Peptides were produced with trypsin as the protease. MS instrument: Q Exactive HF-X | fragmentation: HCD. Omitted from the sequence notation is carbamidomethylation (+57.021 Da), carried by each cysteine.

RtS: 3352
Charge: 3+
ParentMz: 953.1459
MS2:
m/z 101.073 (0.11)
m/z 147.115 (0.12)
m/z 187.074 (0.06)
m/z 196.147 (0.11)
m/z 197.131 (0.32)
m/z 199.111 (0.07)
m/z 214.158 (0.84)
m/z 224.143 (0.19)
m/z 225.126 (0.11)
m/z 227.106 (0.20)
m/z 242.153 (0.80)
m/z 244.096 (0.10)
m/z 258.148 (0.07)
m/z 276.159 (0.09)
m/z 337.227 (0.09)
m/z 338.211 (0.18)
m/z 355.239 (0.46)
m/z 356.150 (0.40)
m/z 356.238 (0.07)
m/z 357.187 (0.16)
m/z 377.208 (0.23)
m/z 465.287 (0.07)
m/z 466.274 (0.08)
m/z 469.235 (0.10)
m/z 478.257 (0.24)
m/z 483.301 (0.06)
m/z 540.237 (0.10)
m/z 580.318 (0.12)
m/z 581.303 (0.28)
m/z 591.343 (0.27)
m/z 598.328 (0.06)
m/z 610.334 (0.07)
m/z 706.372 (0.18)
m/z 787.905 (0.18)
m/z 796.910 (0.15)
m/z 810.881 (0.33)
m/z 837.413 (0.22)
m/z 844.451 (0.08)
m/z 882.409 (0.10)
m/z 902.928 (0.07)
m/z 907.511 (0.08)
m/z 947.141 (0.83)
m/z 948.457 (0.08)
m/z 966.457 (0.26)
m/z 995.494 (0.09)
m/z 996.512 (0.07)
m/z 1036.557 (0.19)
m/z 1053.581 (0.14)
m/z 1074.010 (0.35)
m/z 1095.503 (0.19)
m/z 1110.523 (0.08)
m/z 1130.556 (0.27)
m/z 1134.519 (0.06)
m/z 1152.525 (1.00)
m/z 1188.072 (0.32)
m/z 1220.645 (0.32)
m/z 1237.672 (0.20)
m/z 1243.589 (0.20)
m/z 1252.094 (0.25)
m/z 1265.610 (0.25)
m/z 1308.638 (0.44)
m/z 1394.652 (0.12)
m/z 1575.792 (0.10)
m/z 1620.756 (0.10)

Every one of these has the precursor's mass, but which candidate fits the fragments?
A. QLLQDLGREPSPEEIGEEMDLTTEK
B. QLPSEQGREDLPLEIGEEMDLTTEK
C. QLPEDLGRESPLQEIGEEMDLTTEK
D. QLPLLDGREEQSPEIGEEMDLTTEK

Option A.

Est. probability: 99%
Fragment ions: y10 (1152.53), a2 (214.16), precursor-18^3 (947.14), b2 (242.15), b3 (355.24), y23^2 (1308.64), internal PEE (356.15), y19^2 (1074.01), y14^2 (810.88), y21^2 (1188.07), b11-17 (1220.65), b5-17 (581.30), y20^2 (1130.56), y5 (591.34), y8 (966.46), y22^2 (1252.09), y11 (1265.61), y4 (478.26), y3 (377.21), y7 (837.41), y22-17^2 (1243.59), internal EP (227.11), b11 (1237.67), y9 (1095.50), b2-18 (224.14), b9-17 (1036.56), b3-17 (338.21), y6 (706.37), b14-18^2 (787.91), b14^2 (796.91), b9 (1053.58), b5-18 (580.32), y1 (147.12), y12 (1394.65), b2-17 (225.13), a1 (101.07), internal QD (244.10), b14-17 (1575.79), internal PEEI (469.24), internal PSPEE (540.24), y14 (1620.76), b3-18 (337.23), y2 (276.16), b8-17 (907.51), b15-18^2 (844.45), b4-17 (466.27), b11-18^2 (610.33), y16^2 (902.93), b4-18 (465.29), internal EP-28 (199.11), y2-18 (258.15), b5 (598.33), internal GE (187.07), b4 (483.30), y10-18 (1134.52)